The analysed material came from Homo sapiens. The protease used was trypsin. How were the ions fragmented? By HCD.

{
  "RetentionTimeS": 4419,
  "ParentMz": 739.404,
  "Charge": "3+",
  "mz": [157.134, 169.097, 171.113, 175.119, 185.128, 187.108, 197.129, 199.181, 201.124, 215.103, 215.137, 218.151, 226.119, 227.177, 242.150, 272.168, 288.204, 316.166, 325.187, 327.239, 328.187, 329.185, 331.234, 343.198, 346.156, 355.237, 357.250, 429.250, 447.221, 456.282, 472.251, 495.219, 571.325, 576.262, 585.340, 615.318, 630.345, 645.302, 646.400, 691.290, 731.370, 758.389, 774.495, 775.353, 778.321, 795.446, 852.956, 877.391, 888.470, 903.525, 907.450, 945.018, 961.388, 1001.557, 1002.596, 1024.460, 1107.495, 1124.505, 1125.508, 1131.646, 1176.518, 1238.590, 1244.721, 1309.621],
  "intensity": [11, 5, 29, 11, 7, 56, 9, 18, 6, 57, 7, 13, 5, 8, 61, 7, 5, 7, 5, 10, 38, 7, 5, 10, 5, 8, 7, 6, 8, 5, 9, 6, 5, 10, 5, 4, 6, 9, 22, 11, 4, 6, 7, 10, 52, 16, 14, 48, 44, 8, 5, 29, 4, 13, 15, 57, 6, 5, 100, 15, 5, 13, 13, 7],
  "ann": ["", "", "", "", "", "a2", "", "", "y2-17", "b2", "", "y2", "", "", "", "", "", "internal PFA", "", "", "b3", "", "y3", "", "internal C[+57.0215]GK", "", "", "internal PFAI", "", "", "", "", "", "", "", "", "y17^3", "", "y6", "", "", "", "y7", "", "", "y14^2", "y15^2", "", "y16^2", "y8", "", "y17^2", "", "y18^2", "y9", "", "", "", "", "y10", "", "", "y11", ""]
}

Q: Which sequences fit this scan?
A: DVIIADC[+57.0215]GKIEVEKPFAIAK
Estimated confidence: 99%
Further peaks fit a co-eluting peptide: GLAITFVSDENDAK, 2+, precursor 740.37. Ions: 171.113 b2, 242.150 b3, 355.237 b4, 447.221 y4, 456.282 b5, 576.262 y5, 691.290 y6, 778.321 y7, 877.391 y8, 1024.460 y9, 1125.508 y10, 1238.590 y11